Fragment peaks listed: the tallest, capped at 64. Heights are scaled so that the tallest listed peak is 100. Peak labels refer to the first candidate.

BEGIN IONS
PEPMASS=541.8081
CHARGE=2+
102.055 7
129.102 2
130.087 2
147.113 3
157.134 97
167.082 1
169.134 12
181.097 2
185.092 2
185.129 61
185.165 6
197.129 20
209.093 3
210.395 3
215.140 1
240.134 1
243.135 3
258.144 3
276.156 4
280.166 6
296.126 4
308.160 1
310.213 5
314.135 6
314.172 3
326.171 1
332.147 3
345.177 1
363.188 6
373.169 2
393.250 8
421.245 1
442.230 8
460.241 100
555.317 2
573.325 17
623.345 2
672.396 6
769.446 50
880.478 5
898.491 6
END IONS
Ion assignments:
mz,ion
147.113,y1 +K
276.156,y2 +E
363.188,y3 +S
460.241,y4 +P
573.325,y5 +I
672.396,y6 +V
769.446,y7 +P
898.491,y8 +E
185.129,b2 +AL
314.172,b3 +E
129.102,y1-H2O
130.087,y1-NH3
258.144,y2-H2O
345.177,y3-H2O
442.230,y4-H2O
555.317,y5-H2O
880.478,y8-H2O
157.134,a2
167.082,internal PS-H2O
169.134,internal PV-CO
185.092,internal PS
197.129,internal PV
215.140,internal LE-CO
243.135,internal LE
296.126,internal PSE-H2O
308.160,internal EPV-H2O
310.213,internal PVI
314.135,internal PSE
326.171,internal EPV
623.345,internal PVIPSE
102.055,Imm-E
Candidate peptides:
1. ALEPVIPSEK - 0.99
PTMs: none; Formula: C49H83N11O16; Monoisotopic mass: 1081.6019 Da; Error: -0.3 ppm; Share of listed intensity explained: 93%; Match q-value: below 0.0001; Species: Bacillus subtilis; Measured neutral mass: 1081.602 Da; Order not shown by the fragments: A1-L2

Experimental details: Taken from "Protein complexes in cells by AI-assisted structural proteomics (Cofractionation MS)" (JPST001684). Taxon: Bacillus subtilis subsp. subtilis str. 168. Conditions of this sample: strain: 168. Peptides were generated by digestion with trypsin. The instrument was Q Exactive.